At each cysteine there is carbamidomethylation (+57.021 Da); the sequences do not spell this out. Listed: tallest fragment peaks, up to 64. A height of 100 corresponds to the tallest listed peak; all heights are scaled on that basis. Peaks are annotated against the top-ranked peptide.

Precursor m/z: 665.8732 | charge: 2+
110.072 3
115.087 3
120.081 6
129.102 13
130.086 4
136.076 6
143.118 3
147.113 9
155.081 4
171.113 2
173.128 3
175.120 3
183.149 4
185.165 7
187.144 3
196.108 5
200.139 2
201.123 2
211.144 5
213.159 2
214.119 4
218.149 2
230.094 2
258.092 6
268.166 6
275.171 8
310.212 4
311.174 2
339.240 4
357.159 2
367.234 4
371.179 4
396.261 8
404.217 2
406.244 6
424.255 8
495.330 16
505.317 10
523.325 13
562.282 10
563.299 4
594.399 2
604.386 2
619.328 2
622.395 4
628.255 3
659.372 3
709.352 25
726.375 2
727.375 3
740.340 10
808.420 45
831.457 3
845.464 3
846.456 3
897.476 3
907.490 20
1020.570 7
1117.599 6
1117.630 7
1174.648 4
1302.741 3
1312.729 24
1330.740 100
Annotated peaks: 120.081: imm. F, 129.102: a1, 130.086: y1-NH3, 147.113: y1, 155.081: internal GP, 183.149: internal PL-CO, 185.165: internal LV-CO, 196.108: b2-H2O, 200.139: y2-H2O, 201.123: y2-NH3, 211.144: internal PL, 213.159: internal LV, 214.119: b2, 218.149: y2, 268.166: internal GPL, 275.171: y3, 310.212: internal PLV, 311.174: b3, 367.234: internal GPLV, 396.261: a4, 404.217: y4, 406.244: b4-H2O, 424.255: b4, 495.330: a5, 505.317: b5-H2O, 523.325: b5, 562.282: y6, 594.399: a6, 604.386: b6-H2O, 622.395: b6, 709.352: y7, 808.420: y8, 907.490: y9, 1020.570: y10, 1117.630: y11, 1174.648: y12, 1330.740: precursor
Best hit: (+27.99)-KGPLVVFGTEGAK
Confidence: strong, 85%
Alternatives: K(+27.99)GPLVVFGTEGAK [very weak, 5%]
Theoretical neutral mass: 1329.7293 Da; Cleavages seen: 11 of 12; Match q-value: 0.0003; Precursor neutral mass: 1329.732 Da; Stretches of unproven order: G8-T9

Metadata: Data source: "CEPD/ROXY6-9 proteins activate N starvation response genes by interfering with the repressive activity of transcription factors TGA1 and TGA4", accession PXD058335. The sample material stems from Arabidopsis thaliana. The proteins had been digested by trypsin. Tandem mass spectra were obtained on Q Exactive HF. Processing: isotope clusters collapsed and converted to charge 1; other peaks left as measured.